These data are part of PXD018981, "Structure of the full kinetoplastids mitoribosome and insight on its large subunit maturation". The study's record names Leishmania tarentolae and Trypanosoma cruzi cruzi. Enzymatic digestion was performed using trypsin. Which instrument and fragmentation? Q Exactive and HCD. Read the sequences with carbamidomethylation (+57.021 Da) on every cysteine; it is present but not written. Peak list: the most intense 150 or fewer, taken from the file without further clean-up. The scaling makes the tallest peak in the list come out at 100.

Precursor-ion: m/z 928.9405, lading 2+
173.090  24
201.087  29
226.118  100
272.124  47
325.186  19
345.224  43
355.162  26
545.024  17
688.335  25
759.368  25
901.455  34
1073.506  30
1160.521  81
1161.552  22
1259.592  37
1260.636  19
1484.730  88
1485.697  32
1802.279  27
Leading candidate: EAATPQVSGDAAAGGNDGLR
Certainty: 0.99
Mods: none | Calculated mass: 1855.8660 Da | Error: +0.2 ppm | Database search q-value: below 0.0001 | Measured neutral mass: 1855.866 Da
Fragment matches: 173.090 -> a2, 201.087 -> b2, 226.118 -> internal-PQ, 272.124 -> b3, 325.186 -> internal-PQV, 345.224 -> y3, 355.162 -> b4-H2O, 688.335 -> y7, 759.368 -> y8, 901.455 -> y10, 1073.506 -> y12, 1160.521 -> y13, 1259.592 -> y14, 1484.730 -> y16